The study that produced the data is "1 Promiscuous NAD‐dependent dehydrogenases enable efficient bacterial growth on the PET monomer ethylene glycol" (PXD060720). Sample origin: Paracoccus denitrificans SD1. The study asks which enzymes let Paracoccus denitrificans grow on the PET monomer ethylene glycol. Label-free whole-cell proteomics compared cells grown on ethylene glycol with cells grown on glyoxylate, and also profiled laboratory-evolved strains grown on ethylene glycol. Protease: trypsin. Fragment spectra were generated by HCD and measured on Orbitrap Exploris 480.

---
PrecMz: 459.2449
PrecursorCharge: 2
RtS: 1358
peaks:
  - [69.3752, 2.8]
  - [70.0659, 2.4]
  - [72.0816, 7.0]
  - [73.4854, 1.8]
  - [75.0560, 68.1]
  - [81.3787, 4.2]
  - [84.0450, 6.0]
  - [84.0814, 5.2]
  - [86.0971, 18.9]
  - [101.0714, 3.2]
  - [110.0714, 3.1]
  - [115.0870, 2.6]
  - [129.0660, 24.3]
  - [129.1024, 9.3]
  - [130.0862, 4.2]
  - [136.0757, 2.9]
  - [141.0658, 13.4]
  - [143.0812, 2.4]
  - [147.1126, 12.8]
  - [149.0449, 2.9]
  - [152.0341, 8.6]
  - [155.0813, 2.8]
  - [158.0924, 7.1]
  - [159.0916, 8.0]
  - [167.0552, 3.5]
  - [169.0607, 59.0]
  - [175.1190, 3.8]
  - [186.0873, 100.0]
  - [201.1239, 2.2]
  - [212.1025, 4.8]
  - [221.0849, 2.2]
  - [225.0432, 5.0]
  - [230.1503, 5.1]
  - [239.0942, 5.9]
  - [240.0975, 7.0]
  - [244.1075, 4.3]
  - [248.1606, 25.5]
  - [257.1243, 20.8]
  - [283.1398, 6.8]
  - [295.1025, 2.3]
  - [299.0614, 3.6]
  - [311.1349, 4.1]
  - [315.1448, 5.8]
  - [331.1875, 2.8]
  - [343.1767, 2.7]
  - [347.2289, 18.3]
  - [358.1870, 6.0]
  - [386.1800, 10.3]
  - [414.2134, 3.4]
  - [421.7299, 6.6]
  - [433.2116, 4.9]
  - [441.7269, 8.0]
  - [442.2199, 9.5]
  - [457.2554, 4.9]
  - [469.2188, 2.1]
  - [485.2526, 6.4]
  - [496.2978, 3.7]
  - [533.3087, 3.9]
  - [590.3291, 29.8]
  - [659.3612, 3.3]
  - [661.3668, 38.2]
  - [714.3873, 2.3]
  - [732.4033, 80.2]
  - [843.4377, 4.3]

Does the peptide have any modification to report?
The answer is no.

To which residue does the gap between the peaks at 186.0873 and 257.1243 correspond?
The gap amounts to 71.0370; the matching residue is alanine (A) at residue mass 71.0371.

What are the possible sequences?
{"GQAAGWVTK": "firm"}

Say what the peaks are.
ion	m/z
immonium V	72.0816
immonium Q-NH3	84.0450
immonium K-NH3	84.0814
immonium Q	101.0714
AA-CO internal	115.0870
AG internal	129.0660
y1-H2O	129.1024
y1-NH3	130.0862
AA internal	143.0812
y1	147.1126
a2	158.0924
immonium W	159.0916
b2-NH3	169.0607
b2	186.0873
VT internal	201.1239
y2-H2O	230.1503
b3-NH3	240.0975
GW internal	244.1075
y2	248.1606
b3	257.1243
b4-NH3	311.1349
AGW internal	315.1448
y6²⁺	331.1875
GWV internal	343.1767
y3	347.2289
AAGW internal	386.1800
AGWV internal	414.2134
y8-H2O²⁺	421.7299
y4	533.3087
y5	590.3291
y6	661.3668
y7-H2O	714.3873
y7	732.4033
y8-NH3	843.4377

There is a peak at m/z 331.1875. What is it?
The peak at m/z 331.1875 comes from y6²⁺, that is, the last 6 residues (AGWVTK), charge 2+.

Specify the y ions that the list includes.
y1, y2, y3, y4, y5, y6 and y7.

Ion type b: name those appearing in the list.
b2 and b3.